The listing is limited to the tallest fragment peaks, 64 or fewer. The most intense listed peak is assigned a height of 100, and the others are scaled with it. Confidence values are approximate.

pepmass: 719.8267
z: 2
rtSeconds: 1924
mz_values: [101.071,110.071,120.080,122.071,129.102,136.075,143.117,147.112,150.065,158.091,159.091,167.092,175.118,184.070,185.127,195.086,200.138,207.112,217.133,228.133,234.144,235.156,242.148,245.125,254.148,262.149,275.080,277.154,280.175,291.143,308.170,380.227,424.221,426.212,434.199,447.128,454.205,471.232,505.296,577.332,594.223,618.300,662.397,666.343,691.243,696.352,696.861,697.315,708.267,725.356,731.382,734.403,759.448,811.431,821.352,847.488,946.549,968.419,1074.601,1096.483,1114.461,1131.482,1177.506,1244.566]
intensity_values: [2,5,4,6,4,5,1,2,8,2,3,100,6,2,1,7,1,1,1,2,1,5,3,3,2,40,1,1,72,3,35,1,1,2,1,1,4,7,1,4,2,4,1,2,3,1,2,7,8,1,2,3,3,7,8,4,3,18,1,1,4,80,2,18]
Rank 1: H(+57.02)IYFINC(+57.02)GDSR [55%]; or (+57.02)-HIYFINC(+57.02)GDSR [35%]
The doubt is over which residue is modified.
Source protein: Protein phosphatase 1B (PPM1B, O75688)
Residues: 143-153
Organism: Homo sapiens
Precursor neutral mass: 1437.639 Da
Peak annotations (best match): Imm-H (110.071) | Imm-F (120.080) | Imm-Y (136.075) | y1-NH3 (158.091) | a1 (167.092) | y1 (175.118) | internal-IN-CO (200.138) | internal-IN (228.133) | y2-NH3 (245.125) | y2 (262.149) | internal-NC(+57.02) (275.080) | internal-IY (277.154) | a2 (280.175) | b2 (308.170) | internal-IYF (424.221) | y4 (434.199) | internal-NC(+57.02)GD (447.128) | b3 (471.232) | y5 (594.223) | b4 (618.300) | y6-NH3 (691.243) | y6 (708.267) | b5 (731.382) | y7 (821.352) | y8 (968.419) | y9-NH3 (1114.461) | y9 (1131.482) | b9 (1177.506) | y10 (1244.566)

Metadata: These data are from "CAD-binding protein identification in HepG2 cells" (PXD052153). Organism: Homo sapiens. Conditions of this sample: strain: HepG2; material: cell lysate; genotype: stable expression of FLAG-tagged CAD; treatment: pull-down with bait FLAG-CAD; extract: anti-FLAG M2 affinity purification, on-bead tryptic digest. Digest: trypsin. Instrument and fragmentation method: Q Exactive, HCD.